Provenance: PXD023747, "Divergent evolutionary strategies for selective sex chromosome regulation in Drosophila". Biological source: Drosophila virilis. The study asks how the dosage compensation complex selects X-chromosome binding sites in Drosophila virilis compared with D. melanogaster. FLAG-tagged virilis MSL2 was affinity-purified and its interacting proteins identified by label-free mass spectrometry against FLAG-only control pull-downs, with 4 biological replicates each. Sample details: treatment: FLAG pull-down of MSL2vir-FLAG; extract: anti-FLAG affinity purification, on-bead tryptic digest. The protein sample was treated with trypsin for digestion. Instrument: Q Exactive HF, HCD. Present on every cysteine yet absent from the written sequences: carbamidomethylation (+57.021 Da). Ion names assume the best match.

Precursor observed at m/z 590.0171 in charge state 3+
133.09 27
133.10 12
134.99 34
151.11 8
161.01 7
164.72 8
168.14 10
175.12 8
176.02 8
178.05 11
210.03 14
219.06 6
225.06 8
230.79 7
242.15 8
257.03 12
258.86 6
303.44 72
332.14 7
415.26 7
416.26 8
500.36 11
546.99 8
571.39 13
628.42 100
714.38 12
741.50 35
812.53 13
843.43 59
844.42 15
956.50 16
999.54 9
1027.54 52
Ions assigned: 175.12 (y1 +R) | 500.36 (y4 +LLV) | 571.39 (y5 +A) | 628.42 (y6 +G) | 741.50 (y7 +L) | 812.53 (y8 +A) | 714.38 (b6) | 843.43 (b7 +E) | 956.50 (b8 +L) | 1027.54 (b9 +A) | 242.15 (internal-ALG)
Possible identities:
  VRLSEEELALGALLVR: 0.99
Chemical formula: C78H138N22O24 | Calculated monoisotopic mass: 1767.0254 Da | Precursor error: +2.3 ppm | Share of listed intensity explained: 52% | Protein match: Putative rRNA methyltransferase (Dvir\GJ15847, B4MA57) | Location: 636-651 | Species: Drosophila virilis | Precursor neutral mass: 1767.029 Da | Stretches of unproven order: V1-E6, L13-V15